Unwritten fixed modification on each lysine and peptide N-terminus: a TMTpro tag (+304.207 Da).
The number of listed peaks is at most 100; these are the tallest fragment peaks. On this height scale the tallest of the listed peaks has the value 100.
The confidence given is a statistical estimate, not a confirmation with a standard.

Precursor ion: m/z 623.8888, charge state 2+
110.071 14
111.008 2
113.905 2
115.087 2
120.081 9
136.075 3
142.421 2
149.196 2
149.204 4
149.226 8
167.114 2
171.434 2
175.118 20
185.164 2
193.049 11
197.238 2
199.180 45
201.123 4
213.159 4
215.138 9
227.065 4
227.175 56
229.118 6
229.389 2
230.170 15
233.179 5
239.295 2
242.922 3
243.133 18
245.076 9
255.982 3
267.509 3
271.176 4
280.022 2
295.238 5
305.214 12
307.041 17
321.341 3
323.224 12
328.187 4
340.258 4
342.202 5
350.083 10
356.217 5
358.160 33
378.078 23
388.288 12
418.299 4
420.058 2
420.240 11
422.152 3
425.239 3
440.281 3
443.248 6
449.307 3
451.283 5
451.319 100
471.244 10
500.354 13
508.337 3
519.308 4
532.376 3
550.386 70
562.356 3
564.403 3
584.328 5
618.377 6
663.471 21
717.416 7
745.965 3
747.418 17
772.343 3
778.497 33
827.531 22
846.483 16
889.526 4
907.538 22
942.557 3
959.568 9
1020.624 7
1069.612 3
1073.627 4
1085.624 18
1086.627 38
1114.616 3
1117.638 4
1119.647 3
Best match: DVVEVLLR, 90%
Chemical formula: C50[13C]7H100N12[15N]2O16
Error: +1.1 ppm
Observed mass: 1245.763 Da
Peaks accounted for:
y1	175.118
y4	500.354
y7	827.531
b1	420.240
b2	519.308
b3	618.377
b4	747.418
b5	846.483
b6	959.568
y2-NH3	271.176
intact tag	305.214

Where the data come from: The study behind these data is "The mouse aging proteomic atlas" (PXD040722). The biological material was derived from Mus musculus. Proteins were digested with trypsin. The instrument in this experiment was Orbitrap Fusion Lumos.